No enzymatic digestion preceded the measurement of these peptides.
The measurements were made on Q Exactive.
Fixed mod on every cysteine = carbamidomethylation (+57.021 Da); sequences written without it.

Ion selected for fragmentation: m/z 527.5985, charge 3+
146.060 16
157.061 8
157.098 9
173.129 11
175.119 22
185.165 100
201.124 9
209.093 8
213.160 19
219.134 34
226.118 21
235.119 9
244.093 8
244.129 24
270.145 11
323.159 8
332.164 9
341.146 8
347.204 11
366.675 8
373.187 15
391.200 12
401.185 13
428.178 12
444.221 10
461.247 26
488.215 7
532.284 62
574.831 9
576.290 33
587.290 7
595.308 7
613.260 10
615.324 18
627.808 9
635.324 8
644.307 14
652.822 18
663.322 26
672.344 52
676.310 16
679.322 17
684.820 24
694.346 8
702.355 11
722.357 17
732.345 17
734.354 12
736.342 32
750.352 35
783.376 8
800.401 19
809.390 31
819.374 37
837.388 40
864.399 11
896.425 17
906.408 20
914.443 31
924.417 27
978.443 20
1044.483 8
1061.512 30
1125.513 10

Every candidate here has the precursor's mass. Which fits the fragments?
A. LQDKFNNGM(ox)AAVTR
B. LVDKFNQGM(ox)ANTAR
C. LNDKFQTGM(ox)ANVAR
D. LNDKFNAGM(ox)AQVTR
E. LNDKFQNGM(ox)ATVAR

Option B, LVDKFNQGM(ox)ANTAR.

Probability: 99%
Peak annotations: 175.119 = y1, 185.165 = a2, 213.160 = b2, 347.204 = y3, 391.200 = int. DKF, 444.221 = y4-17, 461.247 = y4, 532.284 = y5, 615.324 = y6-64, 652.822 = y12-64^2, 672.344 = y7-64, 676.310 = y12-17^2, 679.322 = y6, 684.820 = y12^2, 702.355 = y13-64^2, 734.354 = y13^2, 736.342 = y7, 800.401 = y8-64, 864.399 = y8, 914.443 = y9-64, 978.443 = y9, 1061.512 = y10-64, 1125.513 = y10